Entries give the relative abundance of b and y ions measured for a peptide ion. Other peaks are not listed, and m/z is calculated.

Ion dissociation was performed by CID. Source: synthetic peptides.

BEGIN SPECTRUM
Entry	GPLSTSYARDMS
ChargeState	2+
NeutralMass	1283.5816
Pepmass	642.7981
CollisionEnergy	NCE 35
               m/e relative abundance                Ion
========================================================
           237.090                2.0                y2+
           268.166                5.0                b3+
           352.117                2.0                y3+
           355.198                5.0                b4+
           371.663                3.0               y6++
           415.179                2.0               y7++
           456.245                6.0                b5+
           465.703                2.0               y8++
           467.243                3.0               b9++
           508.218               12.0                y4+
           509.219                8.0               y9++
           524.757               18.0              b10++
           543.277                8.0                b6+
           565.761                3.0              y10++
           579.255               16.0                y5+
           590.277              100.0              b11++
           614.287               51.0              y11++
           706.341                2.0                b7+
           742.319               17.0                y6+
           777.378                3.0                b8+
           829.351               21.0                y7+
           930.399               17.0                y8+
           933.479                7.0                b9+
          1017.431               22.0                y9+
          1048.506                9.0               b10+
          1130.515                3.0               y10+
          1179.546                1.0               b11+
END SPECTRUM

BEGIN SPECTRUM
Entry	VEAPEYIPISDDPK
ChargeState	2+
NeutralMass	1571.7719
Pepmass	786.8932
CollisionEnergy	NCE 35
               m/e relative abundance                Ion
========================================================
           229.118                2.0                b2+
           244.166                5.0                y2+
           300.155                5.0                b3+
           526.251                2.0                b5+
           561.251                3.0                y5+
           637.319              100.0              y11++
           672.838               30.0              y12++
           689.314                7.0                b6+
           771.388               50.0                y7+
           802.398               16.0                b7+
           884.472               12.0                y8+
          1012.535                2.0                b9+
          1047.536                7.0                y9+
          1176.578                2.0               y10+
          1273.631               20.0               y11+
          1329.621                5.0               b12+
          1344.668                5.0               y12+
END SPECTRUM

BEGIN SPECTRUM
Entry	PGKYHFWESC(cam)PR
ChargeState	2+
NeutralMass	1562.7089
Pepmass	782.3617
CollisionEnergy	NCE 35
               m/e relative abundance                Ion
========================================================
           272.172                6.0                y2+
           283.176               12.0                b3+
           432.202                8.0                y3+
           446.240               30.0                b4+
           519.234               43.0                y4+
           523.248                1.0               b8++
           559.745                6.0               y8++
           566.764                2.0               b9++
           583.299               28.0                b5+
           641.277               10.0               y9++
           646.779                1.0              b10++
           648.277               30.0                y5+
           695.306                5.0              b11++
           705.325               31.0              y10++
           730.367               37.0                b6+
           733.835               15.0              y11++
           834.356               92.0                y6+
           916.446               17.0                b7+
           981.425               96.0                y7+
          1045.489               26.0                b8+
          1118.484              100.0                y8+
          1132.521                5.0                b9+
          1281.547               39.0                y9+
          1292.552                8.0               b10+
          1389.604                1.0               b11+
END SPECTRUM

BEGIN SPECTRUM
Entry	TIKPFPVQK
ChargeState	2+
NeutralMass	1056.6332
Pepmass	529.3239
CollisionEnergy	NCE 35
               m/e relative abundance                Ion
========================================================
           215.139                5.0                b2+
           275.171                2.0                y2+
           343.234                5.0                b3+
           358.211                2.0               y6++
           422.258               85.0               y7++
           440.287                2.0                b4+
           456.271                2.0               b8++
           471.293                8.0                y4+
           478.800                2.0               y8++
           587.355                3.0                b5+
           618.361                3.0                y5+
           715.414              100.0                y6+
           783.476                4.0                b7+
           843.509               19.0                y7+
           911.535                7.0                b8+
END SPECTRUM

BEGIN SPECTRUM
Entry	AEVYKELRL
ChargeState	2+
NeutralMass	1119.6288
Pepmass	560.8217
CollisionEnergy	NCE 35
               m/e relative abundance                Ion
========================================================
           201.087               24.0                b2+
           288.203               11.0                y2+
           300.155               19.0                b3+
           329.716                5.0               y5++
           401.287               48.0                y3+
           411.248               23.0               y6++
           417.224                1.0               b7++
           460.782              100.0               y7++
           463.219                8.0                b4+
           495.274               54.0               b8++
           525.303               14.0               y8++
           530.330               61.0                y4+
           591.314                3.0                b5+
           658.425               52.0                y5+
           720.356               23.0                b6+
           821.488               56.0                y6+
           833.440                3.0                b7+
           920.556               14.0                y7+
           989.541                2.0                b8+
END SPECTRUM

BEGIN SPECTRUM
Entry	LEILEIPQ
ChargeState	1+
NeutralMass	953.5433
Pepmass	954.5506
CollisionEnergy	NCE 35
               m/e relative abundance                Ion
========================================================
           356.218                5.0                b3+
           357.213                2.0                y3+
           469.302                6.0                b4+
           598.345               26.0                b5+
           711.429              100.0                b6+
           712.424                4.0                y6+
           808.482                1.0                b7+
END SPECTRUM

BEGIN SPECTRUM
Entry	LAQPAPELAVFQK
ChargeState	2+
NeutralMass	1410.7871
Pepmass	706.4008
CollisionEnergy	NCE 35
               m/e relative abundance                Ion
========================================================
           313.187               11.0                b3+
           422.240                7.0                y3+
           466.266                3.0               y8++
           481.277                7.0                b5+
           501.785                1.0               y9++
           521.308                3.0                y4+
           550.311               11.0              y10++
           592.345                4.0                y5+
           614.340               27.0              y11++
           649.859                5.0              y12++
           820.456                3.0                b8+
           891.493                3.0                b9+
           931.525               20.0                y8+
           990.562                5.0               b10+
          1002.562                3.0                y9+
          1099.615              100.0               y10+
          1137.630                1.0               b11+
          1265.689                2.0               b12+
END SPECTRUM